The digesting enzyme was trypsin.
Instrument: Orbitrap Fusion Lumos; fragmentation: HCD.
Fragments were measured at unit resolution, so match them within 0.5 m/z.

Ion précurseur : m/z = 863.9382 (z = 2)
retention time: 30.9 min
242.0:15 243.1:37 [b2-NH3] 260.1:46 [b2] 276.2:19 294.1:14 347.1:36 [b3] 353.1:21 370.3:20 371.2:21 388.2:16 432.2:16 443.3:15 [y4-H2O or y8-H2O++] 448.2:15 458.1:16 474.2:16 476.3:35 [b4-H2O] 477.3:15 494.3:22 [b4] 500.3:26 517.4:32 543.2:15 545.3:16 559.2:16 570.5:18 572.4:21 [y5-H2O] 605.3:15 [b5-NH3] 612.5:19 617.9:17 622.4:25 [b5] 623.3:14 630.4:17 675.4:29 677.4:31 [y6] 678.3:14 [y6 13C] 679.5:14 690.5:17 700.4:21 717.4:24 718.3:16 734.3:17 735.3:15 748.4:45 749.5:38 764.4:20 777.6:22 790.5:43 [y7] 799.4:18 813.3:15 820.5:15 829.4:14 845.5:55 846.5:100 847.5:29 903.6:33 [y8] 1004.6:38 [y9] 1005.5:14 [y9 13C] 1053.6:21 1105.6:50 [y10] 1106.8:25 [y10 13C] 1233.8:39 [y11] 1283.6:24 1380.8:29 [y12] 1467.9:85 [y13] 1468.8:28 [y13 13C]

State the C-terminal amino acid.
K, that is, lysine.

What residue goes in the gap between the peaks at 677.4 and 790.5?
Subtraction gives 113.1, which matches the residue mass of leucine or isoleucine (L/I) (113.1).

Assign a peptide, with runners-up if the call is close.
#1 MQSFQTTLISEEGKK - 99%

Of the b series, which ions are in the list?
b2, b3, b4 and b5.

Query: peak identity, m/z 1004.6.
Ion: y9. m/z: 1004.6. Corresponds to the last 9 residues (TLISEEGKK), charge 1+.

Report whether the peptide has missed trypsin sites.
No cut occurred after K14, so the count is 1.

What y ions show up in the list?
y6, y7, y8, y9, y10, y11, y12 and y13.